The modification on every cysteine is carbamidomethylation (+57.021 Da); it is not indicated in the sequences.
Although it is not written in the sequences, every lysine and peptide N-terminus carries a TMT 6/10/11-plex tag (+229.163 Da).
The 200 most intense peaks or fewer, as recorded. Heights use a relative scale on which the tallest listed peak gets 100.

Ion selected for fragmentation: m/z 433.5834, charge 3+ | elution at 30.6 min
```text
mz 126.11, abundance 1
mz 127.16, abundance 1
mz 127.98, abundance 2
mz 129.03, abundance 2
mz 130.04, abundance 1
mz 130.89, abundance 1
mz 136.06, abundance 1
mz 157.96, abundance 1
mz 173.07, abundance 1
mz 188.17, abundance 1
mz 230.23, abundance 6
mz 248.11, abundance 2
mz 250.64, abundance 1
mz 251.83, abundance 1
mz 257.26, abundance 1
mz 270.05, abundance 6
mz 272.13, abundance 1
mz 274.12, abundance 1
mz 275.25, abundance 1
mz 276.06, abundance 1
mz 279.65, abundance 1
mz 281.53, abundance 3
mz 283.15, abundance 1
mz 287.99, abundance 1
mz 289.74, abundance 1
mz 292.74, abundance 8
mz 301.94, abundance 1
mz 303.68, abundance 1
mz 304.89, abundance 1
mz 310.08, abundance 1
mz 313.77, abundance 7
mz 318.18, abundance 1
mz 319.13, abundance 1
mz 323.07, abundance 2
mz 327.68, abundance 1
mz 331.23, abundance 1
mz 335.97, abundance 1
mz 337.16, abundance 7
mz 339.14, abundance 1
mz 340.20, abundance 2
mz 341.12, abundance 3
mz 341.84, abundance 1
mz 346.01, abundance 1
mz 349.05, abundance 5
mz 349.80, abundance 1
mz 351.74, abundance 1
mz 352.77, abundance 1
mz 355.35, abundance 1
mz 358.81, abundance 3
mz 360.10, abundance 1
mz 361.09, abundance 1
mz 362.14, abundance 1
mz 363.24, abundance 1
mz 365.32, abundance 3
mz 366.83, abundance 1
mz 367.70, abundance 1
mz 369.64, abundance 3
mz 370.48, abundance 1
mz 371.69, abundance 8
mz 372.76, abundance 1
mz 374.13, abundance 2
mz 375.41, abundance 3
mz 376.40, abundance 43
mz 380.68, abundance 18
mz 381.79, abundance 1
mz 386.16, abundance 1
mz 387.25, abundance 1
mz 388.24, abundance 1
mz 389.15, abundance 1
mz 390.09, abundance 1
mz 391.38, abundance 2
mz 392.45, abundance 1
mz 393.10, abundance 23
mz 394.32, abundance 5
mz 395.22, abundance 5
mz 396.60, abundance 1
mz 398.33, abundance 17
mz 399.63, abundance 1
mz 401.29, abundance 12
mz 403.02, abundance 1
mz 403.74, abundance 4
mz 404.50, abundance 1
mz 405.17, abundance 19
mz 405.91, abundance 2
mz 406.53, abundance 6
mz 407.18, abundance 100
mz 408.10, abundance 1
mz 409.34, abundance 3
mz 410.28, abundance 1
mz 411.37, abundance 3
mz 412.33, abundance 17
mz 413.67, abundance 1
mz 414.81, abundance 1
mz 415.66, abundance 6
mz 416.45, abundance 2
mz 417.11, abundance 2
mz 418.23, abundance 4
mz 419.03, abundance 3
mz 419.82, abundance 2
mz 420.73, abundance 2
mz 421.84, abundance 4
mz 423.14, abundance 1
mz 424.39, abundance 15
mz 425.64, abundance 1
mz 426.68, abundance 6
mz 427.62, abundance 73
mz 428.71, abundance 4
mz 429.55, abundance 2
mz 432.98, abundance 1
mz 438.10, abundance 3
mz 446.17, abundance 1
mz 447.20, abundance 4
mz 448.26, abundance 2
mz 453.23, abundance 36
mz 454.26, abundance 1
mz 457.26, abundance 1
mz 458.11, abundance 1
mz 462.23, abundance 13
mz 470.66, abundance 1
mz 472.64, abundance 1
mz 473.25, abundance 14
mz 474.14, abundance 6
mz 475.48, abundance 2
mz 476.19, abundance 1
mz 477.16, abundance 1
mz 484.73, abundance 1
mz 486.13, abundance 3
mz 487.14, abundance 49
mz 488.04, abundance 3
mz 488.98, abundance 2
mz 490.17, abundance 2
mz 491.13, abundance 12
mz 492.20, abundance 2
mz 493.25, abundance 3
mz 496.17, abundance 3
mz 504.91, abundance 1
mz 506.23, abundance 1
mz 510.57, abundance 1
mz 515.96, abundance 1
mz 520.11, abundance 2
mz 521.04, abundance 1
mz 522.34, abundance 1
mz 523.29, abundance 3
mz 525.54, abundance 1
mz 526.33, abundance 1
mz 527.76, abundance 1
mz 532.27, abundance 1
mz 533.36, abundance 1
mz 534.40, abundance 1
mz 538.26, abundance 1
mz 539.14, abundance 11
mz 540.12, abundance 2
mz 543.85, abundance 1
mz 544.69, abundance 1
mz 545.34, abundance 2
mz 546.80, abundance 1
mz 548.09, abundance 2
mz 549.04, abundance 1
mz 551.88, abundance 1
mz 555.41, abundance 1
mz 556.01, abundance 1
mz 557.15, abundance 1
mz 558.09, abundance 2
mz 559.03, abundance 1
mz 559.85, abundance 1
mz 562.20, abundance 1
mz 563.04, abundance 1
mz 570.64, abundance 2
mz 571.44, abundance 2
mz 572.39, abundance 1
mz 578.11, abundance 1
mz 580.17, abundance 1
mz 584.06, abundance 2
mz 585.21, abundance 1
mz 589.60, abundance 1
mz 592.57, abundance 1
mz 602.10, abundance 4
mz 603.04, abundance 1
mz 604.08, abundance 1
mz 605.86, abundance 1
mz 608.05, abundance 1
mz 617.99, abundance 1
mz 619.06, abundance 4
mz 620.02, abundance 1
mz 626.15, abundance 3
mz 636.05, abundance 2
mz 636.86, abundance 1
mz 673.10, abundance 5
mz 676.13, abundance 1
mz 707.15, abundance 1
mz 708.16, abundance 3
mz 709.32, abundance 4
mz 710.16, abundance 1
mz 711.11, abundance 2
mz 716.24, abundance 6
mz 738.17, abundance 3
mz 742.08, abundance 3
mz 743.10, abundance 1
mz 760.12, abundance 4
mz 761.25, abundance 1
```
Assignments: y1 +K (376.40), y2 +Y (539.14), y5(2+) +SAS (393.10), b5(2+) (380.68), b5-H2O(2+) (371.69), b6-H2O(2+) (453.23), a2 (487.14), precursor-H2O(3+) (427.62), y2 13C (540.12)
Putative IDs:
1) ERSASYK	about even, 40%
2) DGSLASYK	less likely, 20%
Neutral mass: 1297.728 Da

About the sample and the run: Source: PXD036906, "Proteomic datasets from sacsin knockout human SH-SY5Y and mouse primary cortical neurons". Species: Mus musculus. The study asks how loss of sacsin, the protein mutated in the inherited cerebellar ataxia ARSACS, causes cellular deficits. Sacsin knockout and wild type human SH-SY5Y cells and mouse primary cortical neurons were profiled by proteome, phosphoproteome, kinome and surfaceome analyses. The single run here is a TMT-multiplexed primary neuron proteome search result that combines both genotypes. The protein sample was treated with trypsin for digestion. The method of fragmentation was CID. Fragment tolerance: 0.5 m/z.